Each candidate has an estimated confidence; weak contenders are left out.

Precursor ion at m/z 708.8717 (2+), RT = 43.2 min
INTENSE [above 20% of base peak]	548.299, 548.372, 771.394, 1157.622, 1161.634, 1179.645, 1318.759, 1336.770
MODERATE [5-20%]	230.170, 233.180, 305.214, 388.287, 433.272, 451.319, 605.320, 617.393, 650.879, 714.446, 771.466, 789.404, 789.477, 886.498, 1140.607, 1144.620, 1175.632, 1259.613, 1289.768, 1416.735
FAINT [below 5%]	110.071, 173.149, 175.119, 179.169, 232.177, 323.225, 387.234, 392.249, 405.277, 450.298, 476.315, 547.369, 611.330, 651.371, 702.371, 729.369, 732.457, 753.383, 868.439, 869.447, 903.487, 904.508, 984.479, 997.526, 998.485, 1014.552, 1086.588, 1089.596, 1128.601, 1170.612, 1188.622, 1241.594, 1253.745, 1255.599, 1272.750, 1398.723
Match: [TMTpro]-QDGPS[Phospho]PK[TMTpro]
Confidence: 0.99
Modifications: a TMTpro tag on the N-terminus, phosphorylation on S5 and a TMTpro tag on K7; Species: Rattus norvegicus; Measured neutral mass: 1415.729 Da; Stretches of unproven order: none
Assigned peaks:
mz,ion
305.21,whole tag
405.28,a(1)
433.27,b(1)
451.32,y(1)
548.30,b(2)
548.37,y(2)
605.32,b(3)
617.39,y(3)-H3PO4
702.37,b(4)
714.45,y(4)-H3PO4
771.39,b(5)-H3PO4
771.47,y(5)-H3PO4
868.44,b(6)-H3PO4
869.45,y(5)
886.50,y(6)-H3PO4
984.48,y(6)
1416.74,precursor

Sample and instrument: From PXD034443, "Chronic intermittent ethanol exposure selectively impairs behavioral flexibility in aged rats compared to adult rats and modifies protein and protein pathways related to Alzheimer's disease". The sample comes from Rattus norvegicus. Sample conditions: material: hippocampus; time: aged (70 weeks old at start); extract: phosphopeptide enrichment; tmt mix: ethanol gavage and water gavage rats; fraction: 4. The protease used was trypsin. Which instrument? Q Exactive HF.